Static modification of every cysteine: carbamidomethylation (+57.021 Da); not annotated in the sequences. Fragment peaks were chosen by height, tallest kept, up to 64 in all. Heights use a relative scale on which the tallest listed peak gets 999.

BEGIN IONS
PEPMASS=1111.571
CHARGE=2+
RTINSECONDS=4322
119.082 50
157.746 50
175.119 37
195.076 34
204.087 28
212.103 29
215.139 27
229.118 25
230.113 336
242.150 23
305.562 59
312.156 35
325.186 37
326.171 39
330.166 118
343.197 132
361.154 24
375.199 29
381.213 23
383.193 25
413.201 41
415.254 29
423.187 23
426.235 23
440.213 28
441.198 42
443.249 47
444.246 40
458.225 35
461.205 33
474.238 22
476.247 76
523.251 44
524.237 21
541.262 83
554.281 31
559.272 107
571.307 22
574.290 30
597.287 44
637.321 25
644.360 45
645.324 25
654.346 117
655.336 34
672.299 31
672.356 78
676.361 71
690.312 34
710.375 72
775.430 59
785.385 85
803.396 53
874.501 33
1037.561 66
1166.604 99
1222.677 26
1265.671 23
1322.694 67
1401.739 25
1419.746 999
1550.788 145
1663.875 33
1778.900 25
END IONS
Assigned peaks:
  175.119 y1
  375.199 y3
  476.247 y4
  676.361 y6
  775.430 y7
  874.501 y8
  1037.561 y9
  1166.604 y10
  1265.671 y11
  1322.694 y12
  1419.746 y13
  710.375 y13^2
  1550.788 y14
  1663.875 y15
  1778.900 y16
  230.113 b2
  343.197 b3
  444.246 b4
  559.272 b5
  672.356 b6
  803.396 b7
  1401.739 y13-H2O
  212.103 b2-H2O
  325.186 b3-H2O
  326.171 b3-NH3
  426.235 b4-H2O
  541.262 b5-H2O
  654.346 b6-H2O
  655.336 b6-NH3
  785.385 b7-H2O
  644.360 a6
  215.139 int LT
  229.118 int DL
  242.150 int QL
  312.156 int LTD-H2O
  330.166 int LTD
  383.193 int PGVE
  443.249 int LTDL
  458.225 int QLTD
  461.205 int TDLM
  645.324 int PGVEYV
Peptide: TQLTDLMPGVEYVVTVTAER - near certain, 99%
Formula: C97H160N24O33S
Monoisotopic mass: 2221.1300 Da
Intensity explained: 82%
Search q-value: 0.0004

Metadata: Sample origin: Mus musculus. The enzyme used for digestion was trypsin. Fragmentation was carried out by HCD.